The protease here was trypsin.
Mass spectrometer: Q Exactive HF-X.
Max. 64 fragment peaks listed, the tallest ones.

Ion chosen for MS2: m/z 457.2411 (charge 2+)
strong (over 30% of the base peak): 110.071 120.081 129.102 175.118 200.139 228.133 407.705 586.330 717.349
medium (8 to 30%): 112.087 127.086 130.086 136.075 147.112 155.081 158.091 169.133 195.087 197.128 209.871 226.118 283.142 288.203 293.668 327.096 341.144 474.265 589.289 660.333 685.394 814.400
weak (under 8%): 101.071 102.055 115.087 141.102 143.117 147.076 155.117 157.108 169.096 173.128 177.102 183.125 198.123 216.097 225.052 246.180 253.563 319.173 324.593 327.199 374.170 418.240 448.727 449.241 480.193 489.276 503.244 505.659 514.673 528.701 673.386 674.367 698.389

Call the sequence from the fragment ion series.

The precursor appears at m/z 457.2411 with charge 2+; its neutral mass is 912.468 Da.

The y ladder begins at 19.018 (water plus a proton) and is read from the C-terminus:
y1 175.118: +156.100 = R
y2 288.203: +113.085 = L/I
y 474.265: +186.062 = tentatively W, or A + D, or E + G, order unknown
y 589.289: +115.024 = D
y 660.333: +71.044 = A
y 717.349: +57.016 = G
y 814.400: +97.051 = P
MH+ exceeds the last y ion by 99.07, corresponding to V

These steps get as far as VPGAD<186.062>LR, leaving the gaps open. Leu and Ile weigh the same, so both are written L.

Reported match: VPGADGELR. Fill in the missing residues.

186.062: GE, 186.064 by calculation
The whole peptide comes to 912.466 Da, against 912.468 measured.

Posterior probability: 0.99
Interpreted peaks:
| m/z | ion |
|---|---|
| 102.055 | imm(E) |
| 112.087 | imm(R-NH3) |
| 157.108 | y1-H2O |
| 158.091 | y1-NH3 |
| 169.133 | a2 |
| 175.118 | y1 |
| 197.128 | b2 |
| 226.118 | int(PGA) |
| 288.203 | y2 |
| 341.144 | int(PGAD) |
| 407.705 | y8++ |
| 448.727 | prec-NH3++ |
| 474.265 | y4 |
| 589.289 | y5 |
| 660.333 | y6 |
| 717.349 | y7 |
| 814.400 | y8 |